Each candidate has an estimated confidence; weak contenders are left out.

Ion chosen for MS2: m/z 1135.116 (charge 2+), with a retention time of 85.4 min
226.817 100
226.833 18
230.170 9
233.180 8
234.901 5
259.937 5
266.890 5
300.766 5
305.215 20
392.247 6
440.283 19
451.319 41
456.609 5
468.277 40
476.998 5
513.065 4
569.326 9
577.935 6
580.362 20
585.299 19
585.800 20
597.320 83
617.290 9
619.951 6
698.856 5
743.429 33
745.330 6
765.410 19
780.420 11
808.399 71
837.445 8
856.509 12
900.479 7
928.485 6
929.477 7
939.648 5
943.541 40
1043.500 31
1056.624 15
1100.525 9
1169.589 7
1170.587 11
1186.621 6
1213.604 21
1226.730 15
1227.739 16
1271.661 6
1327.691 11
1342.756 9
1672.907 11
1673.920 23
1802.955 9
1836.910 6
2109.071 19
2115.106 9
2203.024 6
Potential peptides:
1. [TMTpro]-YEPAYDGLISLYEK[TMTpro], 0.99
Explained intensity: 49%; Protein match: Probable O-linked GlcNAc transferase (Bd3840, Q6MGT2); Protein positions: 239-252; Neutral mass: 2268.217 Da; Stretches of unproven order: P3-A4, Y5-D6
Peaks accounted for: 451.319 y1, 580.362 y2, 743.429 y3, 856.509 y4, 943.541 y5, 1056.624 y6, 1226.730 y8, 1672.907 y12, 468.277 b1, 597.320 b2, 765.410 b4, 1043.500 b6, 1100.525 b7, 1213.604 b8, 440.283 a1, 569.326 a2, 617.290 int(PAYDGL), 305.215 whole tag, 1227.739 y8 13C

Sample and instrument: Origin (species): Bdellovibrio bacteriovorus HD100. Conditions of this sample: strain: HD100 and K-12 MG1655; material: cell pellet; genotype: wild type; medium: Ca/HEPES buffer. enzyme=trypsin. MS used: Orbitrap Fusion Lumos.